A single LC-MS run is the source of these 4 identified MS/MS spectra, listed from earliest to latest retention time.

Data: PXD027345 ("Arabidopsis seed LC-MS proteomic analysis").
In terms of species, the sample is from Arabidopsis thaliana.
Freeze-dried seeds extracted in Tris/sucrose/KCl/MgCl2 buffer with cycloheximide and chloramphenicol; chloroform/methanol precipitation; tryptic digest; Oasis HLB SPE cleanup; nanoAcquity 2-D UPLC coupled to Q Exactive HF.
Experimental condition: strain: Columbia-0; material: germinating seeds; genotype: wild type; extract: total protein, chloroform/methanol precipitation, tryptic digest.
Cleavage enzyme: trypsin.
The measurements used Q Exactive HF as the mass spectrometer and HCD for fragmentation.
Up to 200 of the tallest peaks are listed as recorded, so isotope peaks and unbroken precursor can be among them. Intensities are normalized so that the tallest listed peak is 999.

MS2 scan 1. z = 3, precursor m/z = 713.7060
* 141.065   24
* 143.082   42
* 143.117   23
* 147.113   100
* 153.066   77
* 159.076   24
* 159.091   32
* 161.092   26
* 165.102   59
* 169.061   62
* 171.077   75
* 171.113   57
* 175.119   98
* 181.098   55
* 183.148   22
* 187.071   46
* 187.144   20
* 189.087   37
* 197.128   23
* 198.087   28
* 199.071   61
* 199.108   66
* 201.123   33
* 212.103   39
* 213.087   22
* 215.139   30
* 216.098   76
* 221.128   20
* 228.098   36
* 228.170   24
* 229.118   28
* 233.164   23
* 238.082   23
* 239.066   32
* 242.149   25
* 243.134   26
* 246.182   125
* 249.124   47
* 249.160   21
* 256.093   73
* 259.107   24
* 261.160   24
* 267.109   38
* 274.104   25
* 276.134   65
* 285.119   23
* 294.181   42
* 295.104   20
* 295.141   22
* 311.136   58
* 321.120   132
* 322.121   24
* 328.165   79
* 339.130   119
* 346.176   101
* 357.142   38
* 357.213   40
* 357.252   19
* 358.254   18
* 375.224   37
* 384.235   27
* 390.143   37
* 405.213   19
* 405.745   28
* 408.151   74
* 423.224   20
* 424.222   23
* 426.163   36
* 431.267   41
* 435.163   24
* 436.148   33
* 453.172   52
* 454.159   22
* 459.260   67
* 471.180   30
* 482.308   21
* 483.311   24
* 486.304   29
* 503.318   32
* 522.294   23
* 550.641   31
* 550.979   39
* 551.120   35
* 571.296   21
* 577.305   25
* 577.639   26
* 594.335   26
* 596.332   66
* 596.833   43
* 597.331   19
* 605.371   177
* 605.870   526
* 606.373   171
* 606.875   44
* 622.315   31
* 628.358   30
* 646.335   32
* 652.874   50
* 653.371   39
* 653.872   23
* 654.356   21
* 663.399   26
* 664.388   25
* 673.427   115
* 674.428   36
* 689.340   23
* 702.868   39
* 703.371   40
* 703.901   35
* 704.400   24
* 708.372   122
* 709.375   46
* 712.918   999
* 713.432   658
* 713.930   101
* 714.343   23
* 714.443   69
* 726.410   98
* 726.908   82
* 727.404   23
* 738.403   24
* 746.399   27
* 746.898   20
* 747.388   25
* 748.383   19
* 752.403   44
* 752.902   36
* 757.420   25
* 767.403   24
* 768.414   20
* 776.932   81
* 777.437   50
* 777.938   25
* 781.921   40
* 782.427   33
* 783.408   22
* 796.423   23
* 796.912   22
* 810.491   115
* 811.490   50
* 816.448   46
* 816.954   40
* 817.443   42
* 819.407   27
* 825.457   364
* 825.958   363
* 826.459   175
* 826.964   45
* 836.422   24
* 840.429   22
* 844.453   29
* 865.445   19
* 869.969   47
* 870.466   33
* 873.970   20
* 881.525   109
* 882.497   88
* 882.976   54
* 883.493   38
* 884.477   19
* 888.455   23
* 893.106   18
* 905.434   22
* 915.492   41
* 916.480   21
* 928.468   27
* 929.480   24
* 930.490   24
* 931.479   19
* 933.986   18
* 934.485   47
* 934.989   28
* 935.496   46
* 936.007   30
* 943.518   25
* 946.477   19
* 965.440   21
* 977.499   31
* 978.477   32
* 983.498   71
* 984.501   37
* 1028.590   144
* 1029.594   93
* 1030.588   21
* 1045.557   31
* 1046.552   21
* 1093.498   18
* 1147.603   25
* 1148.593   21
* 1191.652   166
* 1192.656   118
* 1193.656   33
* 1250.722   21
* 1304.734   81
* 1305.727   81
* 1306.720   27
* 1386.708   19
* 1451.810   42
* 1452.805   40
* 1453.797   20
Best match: EGSTNPTFLYFAHGLKEVK as its M+1 isotope
P(correct): 98%
Backbone bonds with an ion: 15 of 18
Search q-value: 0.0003
Observed mass: 2138.096 Da (M+1 peak)
Peak annotations: 147.113 (y1), 159.076 (a2), 169.061 (b2-18), 187.071 (b2), 228.170 (y2-18), 246.182 (y2), 256.093 (b3-18), 274.104 (b3), 328.165 (internal PTF-18), 346.176 (internal PTF), 357.142 (b4-18), 357.213 (y3-18), 375.224 (y3), 405.745 (y7(2+)), 424.222 (internal FLY), 459.260 (internal PTFL), 471.180 (b5-18), 503.318 (y4), 571.296 (internal FLYF), 596.332 (y10(2+)), 596.833 (y10(2+) isotope), 597.331 (y10(2+) 2nd isotope), 652.874 (y11(2+)), 653.371 (y11(2+) isotope), 653.872 (y11(2+) 2nd isotope), 673.427 (y6), 674.428 (y6 isotope), 726.410 (y12(2+)), 726.908 (y12(2+) isotope), 727.404 (y12(2+) 2nd isotope), 776.932 (y13(2+)), 777.437 (y13(2+) isotope), 777.938 (y13(2+) 2nd isotope), 810.491 (y7), 811.490 (y7 isotope), 816.448 (y14-18(2+)), 816.954 (y14-18(2+) isotope), 825.457 (y14(2+)), 825.958 (y14(2+) isotope), 826.459 (y14(2+) 2nd isotope), 826.964 (y14(2+) 3rd isotope), 873.970 (y15-17(2+)), 881.525 (y8), 1028.590 (y9), 1029.594 (y9 isotope), 1093.498 (b10-17), 1191.652 (y10), 1192.656 (y10 isotope), 1193.656 (y10 2nd isotope), 1304.734 (y11), 1305.727 (y11 isotope), 1306.720 (y11 2nd isotope), 1451.810 (y12), 1452.805 (y12 isotope), 1453.797 (y12 2nd isotope)

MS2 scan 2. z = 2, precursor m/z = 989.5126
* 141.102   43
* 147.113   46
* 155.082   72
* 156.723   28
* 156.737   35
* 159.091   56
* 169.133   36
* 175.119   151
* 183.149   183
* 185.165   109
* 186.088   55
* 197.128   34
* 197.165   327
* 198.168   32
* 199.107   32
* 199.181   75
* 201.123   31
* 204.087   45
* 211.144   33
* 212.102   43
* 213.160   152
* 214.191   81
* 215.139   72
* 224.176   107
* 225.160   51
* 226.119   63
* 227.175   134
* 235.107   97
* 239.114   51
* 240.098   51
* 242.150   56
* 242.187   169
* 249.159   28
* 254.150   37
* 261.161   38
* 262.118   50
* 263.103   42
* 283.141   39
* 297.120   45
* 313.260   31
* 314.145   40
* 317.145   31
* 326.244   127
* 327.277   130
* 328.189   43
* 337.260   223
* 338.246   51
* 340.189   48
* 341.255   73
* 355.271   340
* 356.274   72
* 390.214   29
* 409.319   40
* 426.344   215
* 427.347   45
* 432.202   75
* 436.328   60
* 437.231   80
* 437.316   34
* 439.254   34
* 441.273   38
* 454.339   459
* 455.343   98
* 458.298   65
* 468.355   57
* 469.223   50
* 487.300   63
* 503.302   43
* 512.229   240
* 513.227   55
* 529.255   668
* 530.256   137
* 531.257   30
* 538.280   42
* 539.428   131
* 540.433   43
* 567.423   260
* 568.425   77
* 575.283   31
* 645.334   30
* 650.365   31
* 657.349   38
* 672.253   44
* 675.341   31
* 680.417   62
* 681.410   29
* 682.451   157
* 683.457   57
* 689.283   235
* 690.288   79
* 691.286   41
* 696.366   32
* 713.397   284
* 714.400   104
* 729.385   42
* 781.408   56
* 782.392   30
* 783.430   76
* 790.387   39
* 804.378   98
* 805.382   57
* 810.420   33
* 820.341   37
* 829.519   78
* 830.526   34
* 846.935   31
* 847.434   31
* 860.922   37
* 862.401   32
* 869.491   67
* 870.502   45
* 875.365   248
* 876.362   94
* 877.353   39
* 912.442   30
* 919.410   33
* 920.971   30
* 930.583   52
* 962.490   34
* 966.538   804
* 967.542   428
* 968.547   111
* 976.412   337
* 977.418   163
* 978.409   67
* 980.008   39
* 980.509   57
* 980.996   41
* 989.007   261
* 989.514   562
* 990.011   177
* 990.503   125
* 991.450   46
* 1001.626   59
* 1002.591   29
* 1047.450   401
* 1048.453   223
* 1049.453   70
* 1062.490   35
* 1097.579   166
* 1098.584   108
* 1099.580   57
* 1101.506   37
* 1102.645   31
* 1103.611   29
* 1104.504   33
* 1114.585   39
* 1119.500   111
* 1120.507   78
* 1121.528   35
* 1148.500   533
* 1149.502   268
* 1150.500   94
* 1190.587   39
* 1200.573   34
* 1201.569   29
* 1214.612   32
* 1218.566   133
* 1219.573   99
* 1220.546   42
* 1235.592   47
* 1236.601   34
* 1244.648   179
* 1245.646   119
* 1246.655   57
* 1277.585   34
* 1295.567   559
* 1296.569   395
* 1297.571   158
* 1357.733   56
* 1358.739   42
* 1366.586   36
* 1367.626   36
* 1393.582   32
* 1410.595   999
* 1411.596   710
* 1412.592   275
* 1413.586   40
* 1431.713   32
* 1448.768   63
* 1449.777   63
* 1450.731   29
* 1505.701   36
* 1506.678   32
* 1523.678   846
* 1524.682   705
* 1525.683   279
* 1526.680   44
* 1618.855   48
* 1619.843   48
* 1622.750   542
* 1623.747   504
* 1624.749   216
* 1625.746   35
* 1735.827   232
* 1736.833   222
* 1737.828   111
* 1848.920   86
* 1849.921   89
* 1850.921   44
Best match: KLIVIDFTATWC[Carbamidomethyl]PPC[Carbamidomethyl]R as its M+1 isotope
P(correct): 99%
Backbone bonds with an ion: 14 of 15
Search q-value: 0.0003
Observed mass: 1977.011 Da (M+1 peak)
Peak annotations: 159.091 (imm(W)), 175.119 (y1), 185.165 (internal IV-28), 199.181 (internal LI-28), 213.160 (internal IV), 214.191 (a2), 224.176 (b2-18), 225.160 (b2-17), 227.175 (internal LI), 235.107 (internal DF-28), 242.187 (b2), 263.103 (internal DF), 326.244 (internal LIV), 327.277 (a3), 328.189 (internal VID), 337.260 (b3-18), 338.246 (b3-17), 355.271 (b3), 356.274 (b3 isotope), 426.344 (a4), 427.347 (a4 isotope), 432.202 (y3), 436.328 (b4-18), 437.316 (b4-17), 441.273 (internal IVID), 454.339 (b4), 455.343 (b4 isotope), 512.229 (y4-17), 529.255 (y4), 530.256 (y4 isotope), 531.257 (y4 2nd isotope), 539.428 (a5), 540.433 (a5 isotope), 567.423 (b5), 568.425 (b5 isotope), 682.451 (b6), 683.457 (b6 isotope), 689.283 (y5), 690.288 (y5 isotope), 691.286 (y5 2nd isotope), 829.519 (b7), 830.526 (b7 isotope), 875.365 (y6), 876.362 (y6 isotope), 976.412 (y7), 977.418 (y7 isotope), 980.008 (prec-18(2+)), 980.509 (prec-18(2+) isotope), 989.007 (prec(2+)), 989.514 (prec(2+) isotope), 990.011 (prec(2+) 2nd isotope), 1047.450 (y8), 1048.453 (y8 isotope), 1049.453 (y8 2nd isotope), 1102.645 (b10), 1148.500 (y9), 1149.502 (y9 isotope), 1150.500 (y9 2nd isotope), 1295.567 (y10), 1296.569 (y10 isotope), 1297.571 (y10 2nd isotope), 1410.595 (y11), 1411.596 (y11 isotope), 1412.592 (y11 2nd isotope), 1413.586 (y11 3rd isotope), 1448.768 (b12), 1449.777 (b12 isotope), 1523.678 (y12), 1524.682 (y12 isotope), 1525.683 (y12 2nd isotope), 1526.680 (y12 3rd isotope), 1622.750 (y13), 1623.747 (y13 isotope), 1624.749 (y13 2nd isotope), 1625.746 (y13 3rd isotope), 1735.827 (y14), 1736.833 (y14 isotope), 1737.828 (y14 2nd isotope), 1848.920 (y15), 1849.921 (y15 isotope), 1850.921 (y15 2nd isotope)

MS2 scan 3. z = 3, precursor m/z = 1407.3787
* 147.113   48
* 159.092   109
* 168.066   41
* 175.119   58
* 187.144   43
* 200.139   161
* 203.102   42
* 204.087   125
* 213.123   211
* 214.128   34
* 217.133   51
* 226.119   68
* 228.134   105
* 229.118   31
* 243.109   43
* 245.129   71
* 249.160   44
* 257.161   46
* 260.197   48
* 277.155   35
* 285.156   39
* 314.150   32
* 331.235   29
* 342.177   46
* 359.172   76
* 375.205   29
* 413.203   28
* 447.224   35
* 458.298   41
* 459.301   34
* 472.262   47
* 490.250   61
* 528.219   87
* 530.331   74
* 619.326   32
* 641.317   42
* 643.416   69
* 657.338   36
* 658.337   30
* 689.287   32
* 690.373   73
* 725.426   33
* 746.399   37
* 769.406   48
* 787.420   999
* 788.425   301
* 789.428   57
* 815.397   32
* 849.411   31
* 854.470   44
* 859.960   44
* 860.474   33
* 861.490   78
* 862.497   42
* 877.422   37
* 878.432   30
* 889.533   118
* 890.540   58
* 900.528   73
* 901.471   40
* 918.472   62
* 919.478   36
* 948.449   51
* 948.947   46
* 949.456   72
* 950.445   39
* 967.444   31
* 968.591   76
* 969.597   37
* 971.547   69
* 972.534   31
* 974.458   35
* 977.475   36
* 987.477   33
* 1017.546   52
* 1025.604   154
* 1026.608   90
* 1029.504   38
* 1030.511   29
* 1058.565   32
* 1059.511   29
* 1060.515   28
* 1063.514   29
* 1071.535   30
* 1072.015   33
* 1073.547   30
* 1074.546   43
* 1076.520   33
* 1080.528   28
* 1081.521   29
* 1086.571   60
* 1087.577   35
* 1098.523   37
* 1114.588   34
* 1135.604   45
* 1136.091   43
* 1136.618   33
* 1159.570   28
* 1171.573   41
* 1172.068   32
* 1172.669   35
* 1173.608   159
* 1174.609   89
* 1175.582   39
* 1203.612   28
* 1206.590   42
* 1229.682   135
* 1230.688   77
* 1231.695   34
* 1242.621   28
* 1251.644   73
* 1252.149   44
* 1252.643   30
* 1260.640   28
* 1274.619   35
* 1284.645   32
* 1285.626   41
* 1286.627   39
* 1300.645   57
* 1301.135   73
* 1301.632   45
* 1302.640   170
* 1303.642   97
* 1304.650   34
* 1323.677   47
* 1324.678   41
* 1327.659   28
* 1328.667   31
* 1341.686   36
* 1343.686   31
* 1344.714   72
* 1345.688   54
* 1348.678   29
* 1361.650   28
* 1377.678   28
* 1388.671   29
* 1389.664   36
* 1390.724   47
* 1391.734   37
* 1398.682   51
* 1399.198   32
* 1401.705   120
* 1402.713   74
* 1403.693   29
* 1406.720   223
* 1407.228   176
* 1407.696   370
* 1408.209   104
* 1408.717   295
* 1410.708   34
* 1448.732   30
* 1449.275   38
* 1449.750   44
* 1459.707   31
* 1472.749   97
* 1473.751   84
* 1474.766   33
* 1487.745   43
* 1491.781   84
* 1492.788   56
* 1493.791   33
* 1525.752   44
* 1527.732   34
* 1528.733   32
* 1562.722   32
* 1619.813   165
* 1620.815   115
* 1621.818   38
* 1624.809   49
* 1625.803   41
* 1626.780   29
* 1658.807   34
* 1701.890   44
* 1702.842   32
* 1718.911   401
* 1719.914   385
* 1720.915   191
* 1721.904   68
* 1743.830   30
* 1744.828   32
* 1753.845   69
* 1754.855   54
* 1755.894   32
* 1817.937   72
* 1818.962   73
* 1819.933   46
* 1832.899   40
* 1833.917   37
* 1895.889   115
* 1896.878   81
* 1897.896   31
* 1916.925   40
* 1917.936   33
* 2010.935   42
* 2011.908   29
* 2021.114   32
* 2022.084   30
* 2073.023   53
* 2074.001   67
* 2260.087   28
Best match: YLETTYEPVKVSDVEYGVSVQNVFAVESDAIPSLDDIK as its M+1 isotope
P(correct): 98%
Backbone bonds with an ion: 24 of 37
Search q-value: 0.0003
Observed mass: 4219.114 Da (M+1 peak)
Peak annotations: 147.113 (y1), 200.139 (internal VQ-28), 203.102 (internal TT), 228.134 (internal VQ), 229.118 (internal VE), 243.109 (internal QN), 249.160 (a2), 260.197 (y2), 277.155 (b2), 342.177 (internal VQN), 413.203 (internal PSLD), 447.224 (internal FAVE), 490.250 (y4), 641.317 (internal PSLDDI), 690.373 (y6), 769.406 (y7-18), 787.420 (y7), 788.425 (y7 isotope), 789.428 (y7 2nd isotope), 859.960 (y16(2+)), 877.422 (b15(2+)), 950.445 (b16-17(2+)), 971.547 (y9), 987.477 (b17(2+)), 1071.535 (b19-18(2+)), 1072.015 (b19-17(2+)), 1080.528 (b19(2+)), 1086.571 (y10), 1087.577 (y10 isotope), 1114.588 (y21-18(2+)), 1173.608 (y11), 1174.609 (y11 isotope), 1206.590 (b10-18), 1284.645 (y12-18), 1285.626 (y12-17), 1286.627 (y12-17 isotope), 1300.645 (b23(2+)), 1302.640 (y12), 1303.642 (y12 isotope), 1304.650 (y12 2nd isotope), 1323.677 (b11), 1324.678 (b11 isotope), 1401.705 (y13), 1402.713 (y13 isotope), 1410.708 (b12), 1448.732 (y27(2+)), 1472.749 (y14), 1473.751 (y14 isotope), 1474.766 (y14 2nd isotope), 1525.752 (b13), 1619.813 (y15), 1620.815 (y15 isotope), 1621.818 (y15 2nd isotope), 1624.809 (b14), 1625.803 (b14 isotope), 1701.890 (y16-17), 1718.911 (y16), 1719.914 (y16 isotope), 1720.915 (y16 2nd isotope), 1721.904 (y16 3rd isotope), 1753.845 (b15), 1754.855 (b15 isotope), 1832.899 (y17), 1833.917 (y17 isotope), 1916.925 (b16), 1917.936 (b16 isotope), 2073.023 (b18)

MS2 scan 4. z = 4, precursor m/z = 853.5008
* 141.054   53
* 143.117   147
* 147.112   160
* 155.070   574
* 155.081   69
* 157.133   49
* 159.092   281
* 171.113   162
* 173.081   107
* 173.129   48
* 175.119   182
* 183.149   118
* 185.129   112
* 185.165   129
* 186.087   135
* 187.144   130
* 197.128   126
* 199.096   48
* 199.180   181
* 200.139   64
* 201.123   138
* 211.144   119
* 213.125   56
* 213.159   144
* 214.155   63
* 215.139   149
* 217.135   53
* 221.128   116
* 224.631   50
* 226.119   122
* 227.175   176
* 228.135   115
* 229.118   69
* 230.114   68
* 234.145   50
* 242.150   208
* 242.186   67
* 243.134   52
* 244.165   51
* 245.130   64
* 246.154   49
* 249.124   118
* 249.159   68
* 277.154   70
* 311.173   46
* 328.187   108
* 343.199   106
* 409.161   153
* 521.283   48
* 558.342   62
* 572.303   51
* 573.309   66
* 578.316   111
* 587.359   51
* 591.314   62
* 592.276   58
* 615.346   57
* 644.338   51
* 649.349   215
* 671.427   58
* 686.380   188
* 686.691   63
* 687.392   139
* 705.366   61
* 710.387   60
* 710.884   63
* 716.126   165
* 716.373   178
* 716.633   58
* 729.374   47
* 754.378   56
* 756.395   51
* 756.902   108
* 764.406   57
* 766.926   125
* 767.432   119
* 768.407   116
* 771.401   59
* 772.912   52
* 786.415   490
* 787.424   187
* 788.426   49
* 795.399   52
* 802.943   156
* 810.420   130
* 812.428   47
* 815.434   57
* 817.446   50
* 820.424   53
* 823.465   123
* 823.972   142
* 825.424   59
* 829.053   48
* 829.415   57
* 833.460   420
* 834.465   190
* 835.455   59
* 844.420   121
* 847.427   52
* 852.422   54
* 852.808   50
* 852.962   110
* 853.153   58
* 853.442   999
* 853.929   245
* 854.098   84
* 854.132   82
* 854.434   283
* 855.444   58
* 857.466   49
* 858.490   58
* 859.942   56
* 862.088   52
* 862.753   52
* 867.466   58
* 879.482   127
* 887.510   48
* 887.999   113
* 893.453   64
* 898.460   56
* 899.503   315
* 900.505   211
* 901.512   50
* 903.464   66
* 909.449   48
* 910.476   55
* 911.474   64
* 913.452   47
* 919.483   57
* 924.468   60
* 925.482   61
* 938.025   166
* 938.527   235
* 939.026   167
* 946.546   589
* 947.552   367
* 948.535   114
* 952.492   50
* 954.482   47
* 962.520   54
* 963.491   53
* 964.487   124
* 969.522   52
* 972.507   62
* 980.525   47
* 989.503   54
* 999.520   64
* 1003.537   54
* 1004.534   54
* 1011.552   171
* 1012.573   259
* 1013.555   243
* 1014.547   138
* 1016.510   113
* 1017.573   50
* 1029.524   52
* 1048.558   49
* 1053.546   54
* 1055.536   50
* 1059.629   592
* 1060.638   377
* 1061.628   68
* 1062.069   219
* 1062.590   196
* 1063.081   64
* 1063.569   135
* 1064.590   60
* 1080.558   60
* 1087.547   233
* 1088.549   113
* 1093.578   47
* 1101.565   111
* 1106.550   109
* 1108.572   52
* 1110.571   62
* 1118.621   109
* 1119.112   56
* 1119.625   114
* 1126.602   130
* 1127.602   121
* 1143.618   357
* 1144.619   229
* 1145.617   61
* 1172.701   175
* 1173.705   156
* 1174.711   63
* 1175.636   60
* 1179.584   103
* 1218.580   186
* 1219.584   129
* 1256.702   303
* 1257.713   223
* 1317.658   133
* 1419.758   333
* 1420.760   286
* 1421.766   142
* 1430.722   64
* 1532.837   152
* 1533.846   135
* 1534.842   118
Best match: LKMIEAFIIILTFTQLLYLMLIHAGSLSSK as its M+3 isotope
P(correct): 99%
Backbone bonds with an ion: 24 of 29
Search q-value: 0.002
Observed mass: 3409.974 Da (M+3 peak)
Peak annotations: 147.112 (y1), 234.145 (y2), 242.186 (b2), 343.199 (internal TQL), 521.283 (y5), 572.303 (y11(2+)), 578.316 (y6), 587.359 (a5), 615.346 (b5), 649.349 (y7), 686.380 (b6), 710.387 (y13(2+)), 710.884 (y13(2+) isotope), 766.926 (y14(2+)), 767.432 (y14(2+) isotope), 768.407 (y8-18), 786.415 (y8), 787.424 (y8 isotope), 788.426 (y8 2nd isotope), 815.434 (b7-18), 823.465 (y15(2+)), 823.972 (y15(2+) isotope), 833.460 (b7), 834.465 (b7 isotope), 887.510 (y16(2+)), 899.503 (y9), 900.505 (y9 isotope), 901.512 (y9 2nd isotope), 938.025 (y17(2+)), 938.527 (y17(2+) isotope), 939.026 (y17(2+) 2nd isotope), 946.546 (b8), 947.552 (b8 isotope), 1011.552 (y18(2+)), 1012.573 (y10), 1053.546 (y19-17(2+)), 1059.629 (b9), 1060.638 (b9 isotope), 1062.069 (y19(2+)), 1118.621 (y20(2+)), 1126.602 (y11-17), 1127.602 (y11-17 isotope), 1143.618 (y11), 1144.619 (y11 isotope), 1145.617 (y11 2nd isotope), 1172.701 (b10), 1173.705 (b10 isotope), 1174.711 (b10 2nd isotope), 1256.702 (y12), 1257.713 (y12 isotope), 1419.758 (y13), 1420.760 (y13 isotope), 1421.766 (y13 2nd isotope), 1532.837 (y14), 1533.846 (y14 isotope), 1534.842 (y14 2nd isotope)